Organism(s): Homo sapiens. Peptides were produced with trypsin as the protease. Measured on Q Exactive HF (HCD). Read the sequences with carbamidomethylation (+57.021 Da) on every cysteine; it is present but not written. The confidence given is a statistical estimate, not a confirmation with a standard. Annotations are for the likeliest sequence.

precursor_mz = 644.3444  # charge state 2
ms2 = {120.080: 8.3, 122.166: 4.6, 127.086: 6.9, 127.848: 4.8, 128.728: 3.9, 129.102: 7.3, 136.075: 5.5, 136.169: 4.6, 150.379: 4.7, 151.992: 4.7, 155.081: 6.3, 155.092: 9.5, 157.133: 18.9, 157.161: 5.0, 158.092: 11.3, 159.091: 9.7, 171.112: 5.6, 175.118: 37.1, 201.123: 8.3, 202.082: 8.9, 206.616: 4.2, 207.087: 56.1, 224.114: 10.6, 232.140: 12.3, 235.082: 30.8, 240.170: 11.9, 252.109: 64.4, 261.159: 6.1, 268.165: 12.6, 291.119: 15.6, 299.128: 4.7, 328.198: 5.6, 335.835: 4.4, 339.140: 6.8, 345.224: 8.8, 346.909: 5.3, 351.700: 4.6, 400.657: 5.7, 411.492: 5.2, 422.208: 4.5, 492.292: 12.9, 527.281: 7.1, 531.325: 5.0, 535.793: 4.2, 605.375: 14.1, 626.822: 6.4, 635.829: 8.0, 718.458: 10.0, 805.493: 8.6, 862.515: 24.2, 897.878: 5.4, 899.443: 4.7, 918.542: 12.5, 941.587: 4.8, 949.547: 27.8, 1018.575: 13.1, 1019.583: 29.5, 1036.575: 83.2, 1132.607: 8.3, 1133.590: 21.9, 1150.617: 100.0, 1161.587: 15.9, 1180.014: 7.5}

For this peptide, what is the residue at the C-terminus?
Residue: arginine (R).

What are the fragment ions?
y11 1150.62
y10 1036.58
b2 252.11
y1 175.12
b2-NH3 235.08
y9 949.55
y8 862.52
y11-NH3 1133.59
y5 605.38
y10-H2O 1018.58
y4 492.29
y2 232.14
y1-NH3 158.09
a2 224.11
y6 718.46
int NS 202.08
y3 345.22
y7 805.49
F immonium 120.08
int SI 201.12
y11-H2O 1132.61
parent-NH3²⁺ 635.83
b3 339.14
int LF 261.16
int LG 171.11
y3-NH3 328.20

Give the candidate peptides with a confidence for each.
#1 HNSSGSILFLGR (99%)